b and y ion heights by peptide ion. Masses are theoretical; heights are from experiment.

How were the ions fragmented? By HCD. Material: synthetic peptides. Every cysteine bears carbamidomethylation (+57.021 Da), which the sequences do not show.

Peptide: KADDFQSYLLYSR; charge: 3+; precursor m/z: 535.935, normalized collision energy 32
```text
175.12 0.09 (y1+)
200.14 0.01 (b2+)
213.11 0.01 (y3++)
262.15 0.12 (y2+)
269.65 0.03 (y4++)
289.13 0.01 (b5++)
315.17 0.03 (b3+)
326.19 0.01 (y5++)
353.16 0.03 (b6++)
396.68 0.04 (b7++)
407.73 0.01 (y6++)
425.21 0.65 (y3+)
430.19 0.14 (b4+)
478.21 0.01 (b8++)
534.75 0.01 (b9++)
538.30 1.00 (y4+)
577.26 0.14 (b5+)
651.38 0.69 (y5+)
705.32 0.14 (b6+)
792.35 0.25 (b7+)
814.45 0.15 (y6+)
901.48 0.22 (y7+)
955.42 0.20 (b8+)
1029.54 0.01 (y8+)
1068.50 0.08 (b9+)
1181.58 0.01 (b10+)
```

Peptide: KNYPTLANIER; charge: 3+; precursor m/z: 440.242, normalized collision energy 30
```text
136.07 0.03 (imm Y)
175.12 0.28 (y1+)
209.13 0.02 (y3++)
243.15 0.03 (b2+)
252.13 0.01 (b4++)
266.15 0.02 (y4++)
301.67 0.02 (y5++)
302.66 0.04 (b5++)
304.16 0.30 (y2+)
358.21 0.01 (y6++)
359.20 0.01 (b6++)
394.72 0.01 (b7++)
406.21 0.26 (b3+)
417.25 0.36 (y3+)
457.26 0.03 (y8++)
503.26 0.06 (b4+)
531.29 1.00 (y4+)
602.33 0.99 (y5+)
604.31 0.53 (b5+)
715.41 0.22 (y6+)
717.39 0.32 (b6+)
788.43 0.06 (b7+)
816.46 0.03 (y7+)
902.47 0.03 (b8+)
```

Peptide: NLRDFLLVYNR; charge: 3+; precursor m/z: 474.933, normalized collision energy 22
```text
175.12 0.02 (y1+)
226.62 0.03 (y3++)
228.13 0.01 (b2+)
250.13 0.01 (b4++)
276.15 0.20 (y4++)
289.16 0.09 (y2+)
323.67 0.05 (b5++)
332.69 0.14 (y5++)
380.21 0.12 (b6++)
384.24 0.01 (b3+)
389.23 0.02 (y6++)
436.75 0.11 (b7++)
452.23 1.00 (y3+)
486.29 0.03 (b8++)
499.26 0.02 (b4+)
551.29 0.90 (y4+)
567.82 0.01 (b9++)
598.33 0.05 (y9++)
646.33 0.28 (b5+)
654.87 0.01 (y10++)
664.38 0.46 (y5+)
759.41 0.60 (b6+)
777.46 0.02 (y6+)
872.50 0.32 (b7+)
924.53 0.01 (y7+)
971.57 0.02 (b8+)
```

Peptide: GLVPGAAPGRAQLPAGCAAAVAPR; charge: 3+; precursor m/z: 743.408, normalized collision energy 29
```text
171.11 0.12 (b2+)
175.12 0.01 (y1+)
270.18 0.07 (b3+)
272.17 0.02 (y2+)
343.21 0.05 (y3+)
367.23 0.01 (b4+)
408.21 0.01 (y8++)
442.28 0.04 (y4+)
495.29 0.01 (b6+)
513.31 0.07 (y5+)
520.77 0.17 (y11++)
566.33 0.01 (b7+)
577.31 0.02 (y12++)
584.35 0.08 (y6+)
655.39 0.07 (y7+)
783.42 0.01 (y16++)
815.42 0.04 (y8+)
831.95 0.58 (y17++)
858.45 0.01 (b19++)
867.47 0.16 (y18++)
872.44 0.09 (y9+)
902.98 0.11 (y19++)
931.49 0.28 (y20++)
943.48 0.05 (y10+)
980.02 1.00 (y21++)
1029.55 0.02 (y22++)
1040.53 0.13 (y11+)
1153.61 0.01 (y12+)
1188.68 0.02 (b13+)
1352.71 0.01 (y14+)
```

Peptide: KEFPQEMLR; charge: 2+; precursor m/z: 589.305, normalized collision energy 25
```text
175.12 0.10 (y1+)
258.14 0.11 (b2+)
288.20 0.01 (y2+)
387.20 0.23 (y6++)
405.21 0.34 (b3+)
419.24 0.05 (y3+)
460.74 0.29 (y7++)
525.26 0.01 (y8++)
548.29 0.05 (y4+)
630.32 0.01 (b5+)
676.34 0.06 (y5+)
759.37 0.04 (b6+)
773.40 1.00 (y6+)
890.41 0.02 (b7+)
920.47 0.77 (y7+)
1003.49 0.05 (b8+)
1049.51 0.60 (y8+)
```

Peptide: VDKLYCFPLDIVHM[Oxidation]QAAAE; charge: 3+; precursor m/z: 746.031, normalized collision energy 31
```text
148.06 1.00 (y1+)
215.10 0.04 (b2+)
219.10 0.69 (y2+)
290.13 0.03 (y3+)
343.20 0.06 (b3+)
390.19 0.04 (b6++)
456.28 0.20 (b4+)
463.73 0.04 (b7++)
512.25 0.05 (b8++)
568.79 0.02 (b9++)
619.34 0.11 (b5+)
626.31 0.04 (b10++)
773.32 0.02 (y7+)
779.38 0.12 (b6+)
800.91 0.04 (b13++)
809.37 0.02 (y14++)
874.43 0.05 (b14++)
926.44 0.25 (b7+)
938.46 0.13 (b15++)
973.98 0.12 (b16++)
1009.50 0.12 (b17++)
1045.02 0.02 (b18++)
1100.50 0.03 (y10+)
1136.58 0.03 (b9+)
1251.61 0.05 (b10+)
1310.64 0.02 (y12+)
1364.69 0.02 (b11+)
1463.76 0.04 (b12+)
```